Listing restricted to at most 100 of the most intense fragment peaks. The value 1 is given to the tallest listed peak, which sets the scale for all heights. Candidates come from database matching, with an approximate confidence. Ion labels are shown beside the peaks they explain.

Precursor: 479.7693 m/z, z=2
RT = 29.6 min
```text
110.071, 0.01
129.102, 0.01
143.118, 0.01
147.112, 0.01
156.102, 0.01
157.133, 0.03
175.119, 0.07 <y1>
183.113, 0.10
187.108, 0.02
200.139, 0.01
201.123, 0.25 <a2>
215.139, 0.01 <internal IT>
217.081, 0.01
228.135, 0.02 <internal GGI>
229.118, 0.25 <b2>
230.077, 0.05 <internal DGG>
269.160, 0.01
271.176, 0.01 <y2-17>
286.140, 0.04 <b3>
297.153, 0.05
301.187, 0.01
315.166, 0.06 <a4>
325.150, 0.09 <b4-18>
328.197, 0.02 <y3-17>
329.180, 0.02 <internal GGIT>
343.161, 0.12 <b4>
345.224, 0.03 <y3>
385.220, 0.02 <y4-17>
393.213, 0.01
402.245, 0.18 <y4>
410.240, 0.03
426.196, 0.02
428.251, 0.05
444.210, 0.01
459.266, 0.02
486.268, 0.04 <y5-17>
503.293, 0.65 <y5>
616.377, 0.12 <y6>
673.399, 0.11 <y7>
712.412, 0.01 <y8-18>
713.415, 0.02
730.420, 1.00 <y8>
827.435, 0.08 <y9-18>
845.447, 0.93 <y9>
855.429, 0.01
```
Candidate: IDGGITGGLR
Assignment confidence: secure
Theoretical neutral mass: 957.5243 Da | Intensity explained: 90% | Bonds covered: 8 of 9 | Observed mass: 957.524 Da | Order not shown by the fragments: G8-L9

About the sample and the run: Recorded for this sample: run type: standard. Fragmentation technique: HCD. Origin: chemical peptide synthesis.